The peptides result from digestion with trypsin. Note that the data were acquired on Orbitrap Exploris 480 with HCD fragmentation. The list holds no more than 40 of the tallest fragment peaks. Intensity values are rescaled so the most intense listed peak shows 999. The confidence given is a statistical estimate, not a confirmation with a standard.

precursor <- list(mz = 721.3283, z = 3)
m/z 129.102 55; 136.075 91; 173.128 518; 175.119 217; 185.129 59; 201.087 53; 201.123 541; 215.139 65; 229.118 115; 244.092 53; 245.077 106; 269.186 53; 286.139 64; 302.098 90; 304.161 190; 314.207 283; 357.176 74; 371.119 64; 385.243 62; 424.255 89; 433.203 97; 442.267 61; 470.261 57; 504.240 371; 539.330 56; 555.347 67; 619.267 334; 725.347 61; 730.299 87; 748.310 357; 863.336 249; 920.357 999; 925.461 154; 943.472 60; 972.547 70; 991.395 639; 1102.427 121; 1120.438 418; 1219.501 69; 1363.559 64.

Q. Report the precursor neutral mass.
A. 2160.963 Da, i.e. (m/z − 1.00728) × 3.

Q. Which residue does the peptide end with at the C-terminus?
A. It is arginine (R).

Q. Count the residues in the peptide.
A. Peptide length = 21 residues.

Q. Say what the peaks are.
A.
y1+: 175.119
y2+: 304.161
y3+: 433.203
y4+: 504.240
y5+: 619.267
y6+: 748.310
y7+: 863.336
y8+: 920.357
y9+: 991.395
y10+: 1120.438
y11+: 1219.501
y13+: 1363.559
b2+: 201.123
b3+: 314.207
b4+: 385.243
b5+: 442.267
b6+: 555.347
b10+: 943.472
y6-H2O+: 730.299
y10-H2O+: 1102.427
b5-H2O+: 424.255
b10-H2O+: 925.461
a2+: 173.128
int. LA: 185.129
int. EA: 201.087
int. LD: 229.118
int. AGD: 244.092
int. DE: 245.077
int. GLD: 286.139
int. DEG: 302.098
int. AGLD: 357.176

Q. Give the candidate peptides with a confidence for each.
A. SLLAGLDEGSVEAGDEDAEER
Probability correct: 99%